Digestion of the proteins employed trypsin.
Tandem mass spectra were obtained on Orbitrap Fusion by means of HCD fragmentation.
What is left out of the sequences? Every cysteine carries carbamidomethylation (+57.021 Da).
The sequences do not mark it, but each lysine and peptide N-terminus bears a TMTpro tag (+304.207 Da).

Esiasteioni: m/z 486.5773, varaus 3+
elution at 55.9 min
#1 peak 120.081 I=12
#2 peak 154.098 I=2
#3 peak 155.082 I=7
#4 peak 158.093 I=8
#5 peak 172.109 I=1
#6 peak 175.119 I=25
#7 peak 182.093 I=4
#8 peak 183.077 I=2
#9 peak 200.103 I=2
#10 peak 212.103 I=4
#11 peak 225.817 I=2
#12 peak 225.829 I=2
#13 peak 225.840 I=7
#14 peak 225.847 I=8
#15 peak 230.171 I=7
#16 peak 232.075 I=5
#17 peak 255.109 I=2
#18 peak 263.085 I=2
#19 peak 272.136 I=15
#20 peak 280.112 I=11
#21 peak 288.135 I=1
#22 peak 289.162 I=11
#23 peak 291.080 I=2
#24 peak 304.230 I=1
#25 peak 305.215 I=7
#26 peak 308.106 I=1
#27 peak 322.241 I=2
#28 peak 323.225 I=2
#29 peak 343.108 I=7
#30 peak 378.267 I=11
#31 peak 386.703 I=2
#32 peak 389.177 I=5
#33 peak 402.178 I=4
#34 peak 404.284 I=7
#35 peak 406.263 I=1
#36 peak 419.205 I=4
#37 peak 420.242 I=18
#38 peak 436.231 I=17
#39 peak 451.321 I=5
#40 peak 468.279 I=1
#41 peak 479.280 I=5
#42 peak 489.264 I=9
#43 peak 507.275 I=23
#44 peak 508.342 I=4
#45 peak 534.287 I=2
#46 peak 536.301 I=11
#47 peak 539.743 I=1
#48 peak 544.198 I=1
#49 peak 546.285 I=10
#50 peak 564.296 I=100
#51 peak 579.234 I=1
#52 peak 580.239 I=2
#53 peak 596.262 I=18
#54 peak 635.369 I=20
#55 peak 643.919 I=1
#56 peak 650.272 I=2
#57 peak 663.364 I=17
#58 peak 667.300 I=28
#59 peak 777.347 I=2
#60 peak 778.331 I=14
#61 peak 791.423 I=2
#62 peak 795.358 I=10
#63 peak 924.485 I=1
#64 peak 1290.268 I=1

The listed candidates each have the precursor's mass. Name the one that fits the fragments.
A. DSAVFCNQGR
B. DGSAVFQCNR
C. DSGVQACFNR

It's C: DSGVQACFNR. The b and y ion matches total 3 for A, 4 for B and 11 for C.

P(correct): 99%
Annotation: {"b3": 564.296, "y5": 667.300, "y1": 175.119, "b2": 507.275, "a4": 635.369, "y4": 596.262, "b1": 420.242, "b4": 663.364, "y3": 436.231, "y2-NH3": 272.136, "y6-NH3": 778.331, "imm F": 120.081, "a3": 536.301, "y2": 289.162, "int. CF-CO": 280.112, "y6": 795.358, "b3-H2O": 546.285, "b2-H2O": 489.264, "y1-NH3": 158.093, "whole tag": 305.215, "int. AC": 232.075, "a2": 479.280, "y3-NH3": 419.205, "int. QA": 200.103, "b5": 791.423, "y5-NH3": 650.272, "y4-NH3": 579.234, "int. CF": 308.106, "int. QA-CO": 172.109}